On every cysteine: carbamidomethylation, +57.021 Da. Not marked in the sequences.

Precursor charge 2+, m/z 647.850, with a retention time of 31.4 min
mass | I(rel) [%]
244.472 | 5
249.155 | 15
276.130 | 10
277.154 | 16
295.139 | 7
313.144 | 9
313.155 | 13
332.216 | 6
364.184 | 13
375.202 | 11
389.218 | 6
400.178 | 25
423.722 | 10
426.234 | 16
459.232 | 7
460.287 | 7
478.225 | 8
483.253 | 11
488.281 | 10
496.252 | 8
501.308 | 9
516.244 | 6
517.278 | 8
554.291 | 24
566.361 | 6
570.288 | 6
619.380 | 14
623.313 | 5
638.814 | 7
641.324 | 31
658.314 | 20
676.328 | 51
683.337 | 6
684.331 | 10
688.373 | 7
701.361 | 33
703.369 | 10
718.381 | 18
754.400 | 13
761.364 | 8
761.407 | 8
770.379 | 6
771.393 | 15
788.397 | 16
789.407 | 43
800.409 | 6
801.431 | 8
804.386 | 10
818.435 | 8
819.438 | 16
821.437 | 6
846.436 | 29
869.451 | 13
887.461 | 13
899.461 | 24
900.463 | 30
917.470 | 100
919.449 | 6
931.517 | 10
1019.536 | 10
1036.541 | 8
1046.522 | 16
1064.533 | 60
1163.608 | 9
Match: LYSPSQIGAFVL
Confidence: confident
Other possibilities: nothing close
Calculated mass: 1293.6969 Da; From protein: Stress-70 protein, mitochondrial (HSPA9, P38646); Position in protein: 160-171; Protein's organism: Homo sapiens; Neutral mass: 1293.685 Da; Specificity: one end was not made by the enzyme
Annotated peaks: 917.470 -> b9, 1064.533 -> b10, 676.328 -> b6, 789.407 -> b7, 846.436 -> b8, 400.178 -> SPSQ internal, 899.461 -> b9-18, 554.291 -> PSQIGA internal, 658.314 -> b6-18, 426.234 -> PSQI internal, 1046.522 -> b10-18, 277.154 -> b2, 249.155 -> a2, 771.393 -> b7-18, 619.380 -> y6, 364.184 -> b3, 375.202 -> GAFV internal, 483.253 -> PSQIG internal, 931.517 -> y9, 1163.608 -> b11, 1036.541 -> a10, 818.435 -> a8, 389.218 -> IGAF internal

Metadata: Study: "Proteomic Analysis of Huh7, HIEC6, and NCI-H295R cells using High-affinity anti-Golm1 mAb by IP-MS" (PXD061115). Organism of origin: Homo sapiens. The sample: strain: NCI-H295R; treatment: control IgG pull-down; extract: immunoprecipitation. Protein digestion was performed with trypsin. Spectra from Bruker Daltonics timsTOF series.